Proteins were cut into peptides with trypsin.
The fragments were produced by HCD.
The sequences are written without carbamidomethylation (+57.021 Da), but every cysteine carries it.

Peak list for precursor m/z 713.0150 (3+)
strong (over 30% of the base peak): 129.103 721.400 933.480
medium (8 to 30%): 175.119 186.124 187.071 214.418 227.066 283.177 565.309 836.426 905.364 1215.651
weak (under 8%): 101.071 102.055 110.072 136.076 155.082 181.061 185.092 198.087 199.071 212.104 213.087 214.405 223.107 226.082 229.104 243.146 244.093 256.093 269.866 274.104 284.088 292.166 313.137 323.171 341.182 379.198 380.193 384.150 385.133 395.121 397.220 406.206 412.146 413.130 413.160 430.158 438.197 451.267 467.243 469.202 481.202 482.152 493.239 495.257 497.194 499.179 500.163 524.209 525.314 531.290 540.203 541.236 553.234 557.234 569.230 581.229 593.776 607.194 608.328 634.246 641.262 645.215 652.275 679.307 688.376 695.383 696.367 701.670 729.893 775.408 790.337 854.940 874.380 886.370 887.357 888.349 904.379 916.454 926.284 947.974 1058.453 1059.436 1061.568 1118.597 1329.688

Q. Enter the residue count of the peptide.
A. Residue count: 19.

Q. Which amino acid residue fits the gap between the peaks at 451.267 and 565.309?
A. Gap: 114.042 | Match: asparagine (N) | Residue mass: 114.043

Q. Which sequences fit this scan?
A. QDGESYKNPGKPDGVNYIR (high)

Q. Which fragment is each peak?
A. {"101.071": "a1", "102.055": "immonium E", "136.076": "immonium Y", "155.082": "internal-PG", "175.119": "y1", "185.092": "internal-PD-CO", "186.124": "internal-GK", "187.071": "internal-GE", "212.104": "internal-NP", "213.087": "internal-PD", "226.082": "b2-H2O", "227.066": "b2-NH3", "243.146": "internal-KN", "244.093": "b2", "256.093": "internal-GES-H2O", "274.104": "internal-GES", "283.177": "internal-PGK", "284.088": "b3-NH3", "292.166": "internal-YK", "341.182": "internal-KPD", "379.198": "internal-SYK", "397.220": "internal-KNPG", "406.206": "internal-YKN", "412.146": "b4-H2O", "413.130": "b4-NH3", "430.158": "b4", "451.267": "y3", "467.243": "y8^2", "493.239": "internal-SYKN", "495.257": "internal-PGKPD", "499.179": "b5-H2O", "500.163": "b5-NH3", "531.290": "y9^2", "565.309": "y4", "593.776": "b11-H2O^2", "608.328": "y11^2", "721.400": "y6", "790.337": "b7-H2O", "836.426": "y7", "904.379": "b8-H2O", "905.364": "b8-NH3", "916.454": "y8-NH3", "933.480": "y8", "1058.453": "b10-H2O", "1059.436": "b10-NH3", "1061.568": "y9", "1118.597": "y10", "1215.651": "y11", "1329.688": "y12"}

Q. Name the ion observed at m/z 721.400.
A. Assignment for m/z 721.400: y6, i.e. the last 6 residues (GVNYIR), charge 1+.

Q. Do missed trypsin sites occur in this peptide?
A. 1 left uncut: after K7.

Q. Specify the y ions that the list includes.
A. y1, y3, y4, y6, y7, y8, y9, y10, y11 and y12.

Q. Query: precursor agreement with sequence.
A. That is an error of -0.2 ppm, since the calculated m/z is 713.0151.